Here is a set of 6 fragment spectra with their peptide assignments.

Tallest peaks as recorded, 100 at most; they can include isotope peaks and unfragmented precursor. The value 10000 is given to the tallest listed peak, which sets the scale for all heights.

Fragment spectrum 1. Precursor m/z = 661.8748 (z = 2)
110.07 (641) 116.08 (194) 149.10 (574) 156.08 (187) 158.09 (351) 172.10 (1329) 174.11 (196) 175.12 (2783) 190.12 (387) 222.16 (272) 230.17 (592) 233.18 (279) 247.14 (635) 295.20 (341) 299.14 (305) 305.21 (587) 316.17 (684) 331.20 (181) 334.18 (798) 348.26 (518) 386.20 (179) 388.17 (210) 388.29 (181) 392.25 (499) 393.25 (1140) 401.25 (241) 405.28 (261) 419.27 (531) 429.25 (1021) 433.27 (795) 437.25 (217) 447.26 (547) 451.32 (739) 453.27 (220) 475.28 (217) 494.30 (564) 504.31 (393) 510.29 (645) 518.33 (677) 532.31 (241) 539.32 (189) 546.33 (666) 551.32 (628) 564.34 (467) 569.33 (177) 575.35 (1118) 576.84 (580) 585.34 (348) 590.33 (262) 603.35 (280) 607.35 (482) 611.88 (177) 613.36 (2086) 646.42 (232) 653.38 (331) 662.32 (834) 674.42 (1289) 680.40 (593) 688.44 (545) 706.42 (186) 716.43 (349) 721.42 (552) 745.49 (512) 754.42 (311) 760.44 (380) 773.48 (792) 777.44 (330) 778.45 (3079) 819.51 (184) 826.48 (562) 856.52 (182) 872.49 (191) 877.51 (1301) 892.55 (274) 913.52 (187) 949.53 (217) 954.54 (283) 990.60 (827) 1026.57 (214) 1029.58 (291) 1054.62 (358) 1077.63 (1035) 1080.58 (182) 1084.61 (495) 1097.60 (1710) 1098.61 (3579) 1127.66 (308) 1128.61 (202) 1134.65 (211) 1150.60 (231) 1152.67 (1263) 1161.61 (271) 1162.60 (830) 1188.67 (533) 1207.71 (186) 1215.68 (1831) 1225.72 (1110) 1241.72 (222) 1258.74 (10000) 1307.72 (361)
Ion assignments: {"175.12": "y1 +R", "433.27": "b1 +(tmtpro)-Q", "504.31": "b2 +A", "575.35": "b3 +A", "674.42": "b4 +V", "773.48": "b5 +V", "158.09": "y1-NH3", "386.20": "y3-NH3", "585.34": "y5-CH4SO", "316.17": "y5-H2O++", "826.48": "y8-CH4SO", "856.52": "b6-CH4SO", "405.28": "a1", "646.42": "a4", "745.49": "a5", "305.21": "intact tag"}
Best candidate: (tmtpro)-QAAVVM(ox)LDR
Chance of being right: 90%
Runners-up: nothing close

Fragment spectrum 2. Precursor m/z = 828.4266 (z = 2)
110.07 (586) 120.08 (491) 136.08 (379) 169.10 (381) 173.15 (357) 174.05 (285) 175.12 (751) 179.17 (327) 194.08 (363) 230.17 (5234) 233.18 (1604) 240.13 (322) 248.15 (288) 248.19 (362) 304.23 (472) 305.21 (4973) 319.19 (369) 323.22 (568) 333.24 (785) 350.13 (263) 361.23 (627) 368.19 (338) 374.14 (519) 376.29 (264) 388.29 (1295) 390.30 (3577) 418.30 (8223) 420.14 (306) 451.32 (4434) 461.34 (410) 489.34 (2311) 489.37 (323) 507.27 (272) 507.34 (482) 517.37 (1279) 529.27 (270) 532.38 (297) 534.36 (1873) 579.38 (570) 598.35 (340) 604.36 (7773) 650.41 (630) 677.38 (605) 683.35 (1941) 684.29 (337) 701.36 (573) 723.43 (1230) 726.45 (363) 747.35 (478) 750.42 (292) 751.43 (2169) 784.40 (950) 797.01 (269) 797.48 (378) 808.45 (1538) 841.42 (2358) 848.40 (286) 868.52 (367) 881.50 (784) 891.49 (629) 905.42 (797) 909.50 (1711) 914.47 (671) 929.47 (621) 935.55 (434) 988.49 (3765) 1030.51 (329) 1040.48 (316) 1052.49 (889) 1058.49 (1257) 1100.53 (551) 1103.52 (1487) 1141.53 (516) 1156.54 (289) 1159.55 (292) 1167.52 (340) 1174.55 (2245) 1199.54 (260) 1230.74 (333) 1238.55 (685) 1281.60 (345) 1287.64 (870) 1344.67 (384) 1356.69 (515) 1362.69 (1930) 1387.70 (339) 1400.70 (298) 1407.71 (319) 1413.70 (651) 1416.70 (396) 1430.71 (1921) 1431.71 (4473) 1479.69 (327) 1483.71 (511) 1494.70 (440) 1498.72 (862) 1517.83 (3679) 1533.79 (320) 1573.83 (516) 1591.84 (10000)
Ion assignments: {"451.32": "y1 +K[+304.2071]", "598.35": "y2 +M[+15.9949]", "747.35": "y3 +C[+45.9877]", "848.40": "y4 +T", "905.42": "y5 +G", "1052.49": "y6 +F", "1167.52": "y7 +D", "1238.55": "y8 +A", "418.30": "b1 +[+304.2071]-L", "489.34": "b2 +A", "604.36": "b3 +D", "751.43": "b4 +F", "808.45": "b5 +G", "909.50": "b6 +T", "1058.49": "b7 +C[+45.9877]", "534.36": "y2-CH4SO", "683.35": "y3-CH4SO", "784.40": "y4-CH4SO", "841.42": "y5-CH4SO", "988.49": "y6-CH4SO", "1103.52": "y7-CH4SO", "1174.55": "y8-CH4SO", "891.49": "b6-H2O", "1040.48": "b7-H2O", "1141.53": "b8-CH4SO", "390.30": "a1", "461.34": "a2", "723.43": "a4", "881.50": "a6", "120.08": "Imm-F", "305.21": "intact tag"}
Best candidate: [+304.2071]-LADFGTC[+45.9877]M[+15.9949]K[+304.2071]
Chance of being right: 90%
Runners-up: nothing close

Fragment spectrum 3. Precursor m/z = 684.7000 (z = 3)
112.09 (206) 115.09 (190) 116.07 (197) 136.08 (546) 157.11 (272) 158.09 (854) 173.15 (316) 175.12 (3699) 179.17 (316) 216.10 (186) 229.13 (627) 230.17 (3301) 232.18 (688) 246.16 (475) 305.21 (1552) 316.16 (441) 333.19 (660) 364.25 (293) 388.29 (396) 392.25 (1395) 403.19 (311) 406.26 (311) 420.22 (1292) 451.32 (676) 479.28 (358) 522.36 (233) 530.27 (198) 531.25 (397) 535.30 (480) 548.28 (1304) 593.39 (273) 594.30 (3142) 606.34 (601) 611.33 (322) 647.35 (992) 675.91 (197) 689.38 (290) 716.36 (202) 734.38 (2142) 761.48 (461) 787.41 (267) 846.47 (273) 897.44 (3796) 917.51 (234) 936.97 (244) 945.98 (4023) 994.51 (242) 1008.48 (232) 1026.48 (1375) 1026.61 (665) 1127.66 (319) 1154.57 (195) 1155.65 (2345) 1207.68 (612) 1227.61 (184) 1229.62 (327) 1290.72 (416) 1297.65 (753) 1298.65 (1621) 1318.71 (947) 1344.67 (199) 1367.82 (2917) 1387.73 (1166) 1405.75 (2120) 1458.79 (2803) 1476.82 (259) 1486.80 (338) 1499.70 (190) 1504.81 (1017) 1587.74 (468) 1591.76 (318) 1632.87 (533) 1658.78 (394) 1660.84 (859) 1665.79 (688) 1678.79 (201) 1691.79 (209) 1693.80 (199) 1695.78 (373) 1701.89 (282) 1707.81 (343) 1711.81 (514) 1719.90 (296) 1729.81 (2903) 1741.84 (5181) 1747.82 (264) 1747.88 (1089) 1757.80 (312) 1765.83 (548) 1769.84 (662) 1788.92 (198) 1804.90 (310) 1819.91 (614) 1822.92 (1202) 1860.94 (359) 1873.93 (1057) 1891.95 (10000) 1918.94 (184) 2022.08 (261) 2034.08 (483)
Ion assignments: {"175.12": "y1 +R", "246.16": "y2 +A", "333.19": "y3 +S", "420.22": "y4 +S", "548.28": "y5 +Q", "647.35": "y6 +V", "734.38": "y7 +S", "897.44": "y8 +Y", "1026.48": "y9 +E", "1458.79": "y10 +K(tmtpro)", "787.41": "y11++ +D", "1660.84": "y12 +S", "392.25": "b1 +(tmtpro)-S", "479.28": "b2 +S", "594.30": "b3 +D", "1026.61": "b4 +K(tmtpro)", "1155.65": "b5 +E", "1318.71": "b6 +Y", "1405.75": "b7 +S", "1504.81": "b8 +V", "1632.87": "b9 +Q", "1719.90": "b10 +S", "157.11": "y1-H2O", "158.09": "y1-NH3", "229.13": "y2-NH3", "316.16": "y3-NH3", "403.19": "y4-NH3", "530.27": "y5-H2O", "531.25": "y5-NH3", "716.36": "y7-H2O", "1008.48": "y9-H2O", "1387.73": "b7-H2O", "1486.80": "b8-H2O", "1701.89": "b10-H2O", "1788.92": "b11-H2O", "1860.94": "b12-NH3", "364.25": "a1", "1127.66": "a5", "1290.72": "a6", "1476.82": "a8", "216.10": "internal-QS", "112.09": "Imm-R-NH3", "136.08": "Imm-Y", "305.21": "intact tag"}
Best candidate: (tmtpro)-SSDK(tmtpro)EYSVQSSAR
Chance of being right: 99%
Runners-up: nothing close

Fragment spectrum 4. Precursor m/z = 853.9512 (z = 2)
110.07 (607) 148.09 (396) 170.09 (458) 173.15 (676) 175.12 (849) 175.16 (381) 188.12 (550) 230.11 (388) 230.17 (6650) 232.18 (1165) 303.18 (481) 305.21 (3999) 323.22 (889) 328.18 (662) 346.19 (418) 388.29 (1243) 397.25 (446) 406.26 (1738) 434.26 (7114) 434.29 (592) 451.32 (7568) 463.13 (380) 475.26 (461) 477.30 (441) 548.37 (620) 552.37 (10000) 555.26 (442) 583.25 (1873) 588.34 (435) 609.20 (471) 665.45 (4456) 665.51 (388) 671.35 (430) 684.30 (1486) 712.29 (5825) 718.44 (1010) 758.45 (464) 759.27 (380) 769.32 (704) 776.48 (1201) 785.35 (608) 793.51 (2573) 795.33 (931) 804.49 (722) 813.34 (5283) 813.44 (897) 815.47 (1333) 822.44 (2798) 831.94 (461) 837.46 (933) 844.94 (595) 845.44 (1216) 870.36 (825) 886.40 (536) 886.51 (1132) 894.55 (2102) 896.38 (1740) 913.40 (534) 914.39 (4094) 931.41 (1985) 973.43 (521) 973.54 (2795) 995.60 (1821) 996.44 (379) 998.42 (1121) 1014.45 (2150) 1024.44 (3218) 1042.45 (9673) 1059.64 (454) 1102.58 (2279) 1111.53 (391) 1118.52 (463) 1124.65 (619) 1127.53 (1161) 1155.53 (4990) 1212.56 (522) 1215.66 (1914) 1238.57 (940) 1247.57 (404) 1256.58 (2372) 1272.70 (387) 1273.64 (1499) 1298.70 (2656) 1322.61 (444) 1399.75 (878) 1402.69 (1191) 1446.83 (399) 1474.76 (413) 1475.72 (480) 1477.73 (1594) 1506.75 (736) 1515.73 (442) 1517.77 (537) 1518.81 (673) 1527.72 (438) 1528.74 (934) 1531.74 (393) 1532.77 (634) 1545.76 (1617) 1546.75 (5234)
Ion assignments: {"451.32": "y1 +K[+304.2071]", "552.37": "y2 +T", "665.45": "y3 +I", "793.51": "y4 +Q", "894.55": "y5 +T", "995.60": "y6 +T", "1124.65": "y7 +E", "1273.64": "y8 +C[+45.9877]", "434.26": "b1 +[+304.2071]-E", "583.25": "b2 +C[+45.9877]", "712.29": "b3 +E", "813.34": "b4 +T", "914.39": "b5 +T", "1042.45": "b6 +Q", "1155.53": "b7 +I", "1256.58": "b8 +T", "434.29": "y1-NH3", "776.48": "y4-NH3", "795.33": "b4-H2O", "896.38": "b5-H2O", "1024.44": "b6-H2O", "1238.57": "b8-H2O", "406.26": "a1", "555.26": "a2", "684.30": "a3", "785.35": "a4", "1014.45": "a6", "1127.53": "a7", "844.94": "p-H2O++", "845.44": "p-NH3++", "230.11": "internal-TQ", "305.21": "intact tag"}
Best candidate: [+304.2071]-EC[+45.9877]ETTQITK[+304.2071]
Chance of being right: 90%
Runners-up: nothing close

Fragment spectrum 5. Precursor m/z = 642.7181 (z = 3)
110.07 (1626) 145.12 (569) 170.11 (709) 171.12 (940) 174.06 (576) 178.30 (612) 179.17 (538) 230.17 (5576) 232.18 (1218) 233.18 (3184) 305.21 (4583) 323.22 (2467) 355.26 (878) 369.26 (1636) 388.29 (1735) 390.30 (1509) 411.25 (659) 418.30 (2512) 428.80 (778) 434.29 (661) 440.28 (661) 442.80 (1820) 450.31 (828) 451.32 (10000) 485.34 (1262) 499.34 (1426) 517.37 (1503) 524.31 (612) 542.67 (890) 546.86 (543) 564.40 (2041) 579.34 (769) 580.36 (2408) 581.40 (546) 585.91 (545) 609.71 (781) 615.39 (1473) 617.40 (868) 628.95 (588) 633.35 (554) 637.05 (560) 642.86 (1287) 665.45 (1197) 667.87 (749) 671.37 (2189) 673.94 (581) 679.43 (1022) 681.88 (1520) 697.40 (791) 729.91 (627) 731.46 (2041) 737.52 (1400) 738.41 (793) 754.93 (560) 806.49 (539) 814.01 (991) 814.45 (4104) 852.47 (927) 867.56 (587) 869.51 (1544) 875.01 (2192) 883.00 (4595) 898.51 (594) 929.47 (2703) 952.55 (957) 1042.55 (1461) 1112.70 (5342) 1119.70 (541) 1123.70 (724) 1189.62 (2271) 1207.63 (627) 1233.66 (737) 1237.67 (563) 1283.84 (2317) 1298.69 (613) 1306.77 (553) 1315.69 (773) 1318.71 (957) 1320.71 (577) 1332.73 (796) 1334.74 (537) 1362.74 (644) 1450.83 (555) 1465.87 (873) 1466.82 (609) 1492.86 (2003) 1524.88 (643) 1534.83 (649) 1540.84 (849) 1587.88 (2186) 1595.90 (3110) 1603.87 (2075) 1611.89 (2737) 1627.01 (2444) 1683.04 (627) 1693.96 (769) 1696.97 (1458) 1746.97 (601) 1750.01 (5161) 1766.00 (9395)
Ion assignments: {"451.32": "y1 +K[+304.2071]", "564.40": "y2 +L", "665.45": "y3 +T", "814.45": "y4 +C[+45.9877]", "929.47": "y5 +D", "1042.55": "y6 +I", "1189.62": "y7 +F", "737.52": "b1 +[+304.2071]-K[+304.2071]", "369.26": "b1++", "442.80": "b2++ +F", "499.34": "b3++ +I", "1112.70": "b4 +D", "1362.74": "b6 +C[+45.9877]T", "681.88": "b6++", "738.41": "b7++ +L", "434.29": "y1-NH3", "867.56": "b2-NH3", "1334.74": "a6", "305.21": "intact tag"}
Best candidate: [+304.2071]-K[+304.2071]FIDC[+45.9877]TLK[+304.2071]
Chance of being right: 90%
Runners-up: nothing close

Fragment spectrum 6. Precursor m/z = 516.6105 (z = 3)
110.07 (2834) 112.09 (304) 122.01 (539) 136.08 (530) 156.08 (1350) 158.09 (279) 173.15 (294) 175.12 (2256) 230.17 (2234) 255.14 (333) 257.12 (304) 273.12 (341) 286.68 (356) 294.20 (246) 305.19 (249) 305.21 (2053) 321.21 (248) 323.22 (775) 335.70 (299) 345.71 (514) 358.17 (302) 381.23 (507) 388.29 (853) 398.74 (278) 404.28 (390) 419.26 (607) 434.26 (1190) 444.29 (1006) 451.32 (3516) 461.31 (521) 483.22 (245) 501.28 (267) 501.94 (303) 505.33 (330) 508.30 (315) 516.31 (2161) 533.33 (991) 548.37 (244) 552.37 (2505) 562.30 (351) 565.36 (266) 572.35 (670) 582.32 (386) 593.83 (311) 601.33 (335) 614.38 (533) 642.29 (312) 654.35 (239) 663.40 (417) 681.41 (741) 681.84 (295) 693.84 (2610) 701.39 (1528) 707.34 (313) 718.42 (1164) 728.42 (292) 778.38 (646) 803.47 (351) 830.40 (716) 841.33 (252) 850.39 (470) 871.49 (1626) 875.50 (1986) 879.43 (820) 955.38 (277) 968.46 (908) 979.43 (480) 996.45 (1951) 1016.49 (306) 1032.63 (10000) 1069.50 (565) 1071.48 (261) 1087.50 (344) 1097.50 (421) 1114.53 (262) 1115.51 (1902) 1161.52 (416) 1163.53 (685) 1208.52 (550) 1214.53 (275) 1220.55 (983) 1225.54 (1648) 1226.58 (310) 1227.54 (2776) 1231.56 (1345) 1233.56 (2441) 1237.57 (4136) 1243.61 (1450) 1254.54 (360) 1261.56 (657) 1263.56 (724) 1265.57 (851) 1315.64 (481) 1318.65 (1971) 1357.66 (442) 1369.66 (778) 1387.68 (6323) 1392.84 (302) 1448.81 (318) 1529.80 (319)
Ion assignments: {"451.32": "y1 +K[+304.2071]", "552.37": "y2 +T", "681.41": "y3 +E", "830.40": "y4 +C[+45.9877]", "1087.50": "y6 +QE", "718.42": "b3 +[+304.2071]-RQE", "996.45": "b5 +C[+45.9877]E", "1097.50": "b6 +T", "663.40": "y3-H2O", "1069.50": "y6-H2O", "572.35": "b2-NH3", "286.68": "b2-NH3++", "701.39": "b3-NH3", "850.39": "b4-NH3", "979.43": "b5-NH3", "968.46": "a5", "112.09": "Imm-R-NH3", "305.21": "intact tag"}
Best candidate: [+304.2071]-RQEC[+45.9877]ETK[+304.2071]
Chance of being right: 90%
Runners-up: nothing close

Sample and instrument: The biological source of the sample is Mus musculus. The proteins underwent trypsin digestion. MS used: Orbitrap Fusion Lumos.